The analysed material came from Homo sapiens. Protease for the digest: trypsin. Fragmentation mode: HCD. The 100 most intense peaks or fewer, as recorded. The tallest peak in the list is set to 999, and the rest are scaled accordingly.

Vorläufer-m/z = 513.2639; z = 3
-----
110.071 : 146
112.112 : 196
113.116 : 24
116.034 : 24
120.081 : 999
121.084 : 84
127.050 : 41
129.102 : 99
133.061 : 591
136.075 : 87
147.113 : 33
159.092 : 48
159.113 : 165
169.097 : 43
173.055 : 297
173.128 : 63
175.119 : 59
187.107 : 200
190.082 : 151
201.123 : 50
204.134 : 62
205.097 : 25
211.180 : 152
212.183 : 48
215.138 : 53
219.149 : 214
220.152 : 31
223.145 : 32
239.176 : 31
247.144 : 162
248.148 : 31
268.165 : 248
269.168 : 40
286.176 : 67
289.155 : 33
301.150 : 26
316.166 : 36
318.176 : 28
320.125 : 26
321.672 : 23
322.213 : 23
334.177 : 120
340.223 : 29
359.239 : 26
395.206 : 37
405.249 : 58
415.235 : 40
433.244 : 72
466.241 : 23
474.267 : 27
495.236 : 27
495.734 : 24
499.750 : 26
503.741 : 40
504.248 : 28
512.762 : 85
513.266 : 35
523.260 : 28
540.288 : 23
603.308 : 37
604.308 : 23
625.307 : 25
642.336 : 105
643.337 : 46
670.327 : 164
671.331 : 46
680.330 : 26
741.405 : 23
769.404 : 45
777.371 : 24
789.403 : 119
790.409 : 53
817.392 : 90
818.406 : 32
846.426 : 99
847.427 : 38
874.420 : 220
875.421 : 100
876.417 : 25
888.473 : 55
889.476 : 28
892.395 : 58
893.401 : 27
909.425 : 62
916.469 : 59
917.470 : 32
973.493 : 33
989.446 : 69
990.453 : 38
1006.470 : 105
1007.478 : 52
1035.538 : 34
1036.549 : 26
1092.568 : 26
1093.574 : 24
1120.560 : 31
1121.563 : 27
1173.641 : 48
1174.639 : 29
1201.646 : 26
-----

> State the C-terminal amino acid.
N = asparagine.

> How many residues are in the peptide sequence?
14 residues long.

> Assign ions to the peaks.
y(1) 133.061; y(2) 190.082; y(8) 909.425; y(9) 1006.470; y(9)++ 503.741; b(2) 187.107; b(3) 286.176; b(4) 433.244; b(11) 1201.646; y(1)-NH3 116.034; y(2)-NH3 173.055; y(3)-NH3 320.125; y(8)-NH3 892.395; y(9)-NH3 989.446; b(2)-H2O 169.097; b(3)-H2O 268.165; b(4)-H2O 415.235; a(2) 159.113; a(4) 405.249; a(11) 1173.641; precursor+++ 513.266; internal-GF 205.097; internal-VF-CO 219.149; internal-VF 247.144; internal-SVF-H2O 316.166; internal-SVF 334.177; internal-PPRD 466.241; internal-PPRDG 523.260; internal-PPRDGF 670.327; imm. F 120.081; imm. F isotope 121.084; internal-VF-CO isotope 220.152; internal-VF isotope 248.148; b(3)-H2O isotope 269.168; y(9)++ isotope 504.248; internal-PPRDGF isotope 671.331; y(8)-NH3 isotope 893.401; y(9)-NH3 isotope 990.453; y(9) isotope 1007.478; a(11) isotope 1174.639

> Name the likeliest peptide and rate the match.
VSVFVPPRDGFFGN
Confidence: very high

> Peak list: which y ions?
y1, y2, y8 and y9.